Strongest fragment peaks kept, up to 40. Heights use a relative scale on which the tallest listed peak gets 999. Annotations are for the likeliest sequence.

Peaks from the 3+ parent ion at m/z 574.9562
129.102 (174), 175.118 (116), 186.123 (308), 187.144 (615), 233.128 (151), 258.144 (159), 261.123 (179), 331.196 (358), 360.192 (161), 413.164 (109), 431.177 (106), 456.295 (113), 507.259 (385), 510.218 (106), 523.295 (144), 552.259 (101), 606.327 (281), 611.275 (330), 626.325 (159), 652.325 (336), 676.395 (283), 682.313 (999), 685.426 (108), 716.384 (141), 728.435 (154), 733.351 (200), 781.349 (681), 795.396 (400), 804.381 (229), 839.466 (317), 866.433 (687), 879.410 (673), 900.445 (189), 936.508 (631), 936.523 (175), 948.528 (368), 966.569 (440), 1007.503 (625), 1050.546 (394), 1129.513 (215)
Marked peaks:
* 129.102 = y1-H2O
* 187.144 = a2
* 258.144 = y2-NH3
* 879.410 = y7
* 1007.503 = y8
Candidate peptides:
  TLDDVTAKLDNFDQK - 0.60
Probably co-isolated: GILAIAGSEYR (2+), giving y1 175.118, y5 611.275, y6 682.313, y7 795.396, y8 866.433

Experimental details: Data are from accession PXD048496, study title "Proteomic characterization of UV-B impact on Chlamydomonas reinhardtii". organism=Chlamydomonas reinhardtii. The sample: material: cells, membrane-enriched pellet; treatment: control (UV-B blocked); time: 16 h; medium: High Salt Medium. The enzyme used for digestion was trypsin. The mass spectrometer was Q Exactive HF.